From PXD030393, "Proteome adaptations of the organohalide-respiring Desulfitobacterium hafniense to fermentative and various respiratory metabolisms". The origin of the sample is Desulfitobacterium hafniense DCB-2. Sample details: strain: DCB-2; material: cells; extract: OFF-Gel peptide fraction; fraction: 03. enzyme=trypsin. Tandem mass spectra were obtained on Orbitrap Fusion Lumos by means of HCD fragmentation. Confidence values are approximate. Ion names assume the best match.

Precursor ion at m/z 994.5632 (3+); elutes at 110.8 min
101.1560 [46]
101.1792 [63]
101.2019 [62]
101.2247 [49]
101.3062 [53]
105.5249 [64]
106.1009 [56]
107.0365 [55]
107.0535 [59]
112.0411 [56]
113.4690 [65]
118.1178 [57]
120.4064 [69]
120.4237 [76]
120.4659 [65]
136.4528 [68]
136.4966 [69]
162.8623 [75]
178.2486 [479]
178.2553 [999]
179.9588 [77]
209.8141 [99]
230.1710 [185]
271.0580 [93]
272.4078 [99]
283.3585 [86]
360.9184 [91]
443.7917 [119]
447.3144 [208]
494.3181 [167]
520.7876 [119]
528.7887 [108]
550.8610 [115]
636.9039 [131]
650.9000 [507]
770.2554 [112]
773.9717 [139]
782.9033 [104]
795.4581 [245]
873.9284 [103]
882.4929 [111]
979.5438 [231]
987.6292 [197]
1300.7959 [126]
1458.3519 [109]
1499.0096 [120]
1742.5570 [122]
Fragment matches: 447.3144 y2 | 795.4581 y5 | 882.4929 y6 | 979.5438 y7 | 443.7917 b4++ | 987.6292 b5 | 494.3181 b5++ | 550.8610 b6++ | 1300.7959 b8 | 650.9000 b8++ | 773.9717 b10++ | 230.1710 cleaved tag
Assignment: (tmt)-GK(tmt)IETIAEFVGLGDNPSYGQAK(tmt)
Posterior probability: 90%
Modifications: a TMT 6/10/11-plex tag on the N-terminus, a TMT 6/10/11-plex tag on K2 and a TMT 6/10/11-plex tag on K22 | Elemental formula: C126[13C]12H220N29[15N]3O40 | Monoisotopic mass: 2980.6478 Da | Intensity explained: 36% | Cleavages seen: 9 of 21 | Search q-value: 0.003 | Source protein: ATP synthase gamma chain (atpG, B8FZ35) | Organism: Desulfitobacterium hafniense | Neutral mass: 2980.668 Da | Order taken from the database: G1-E4, A7-E8, F9-V10, G11-N15, Y18-Q20, A21-K22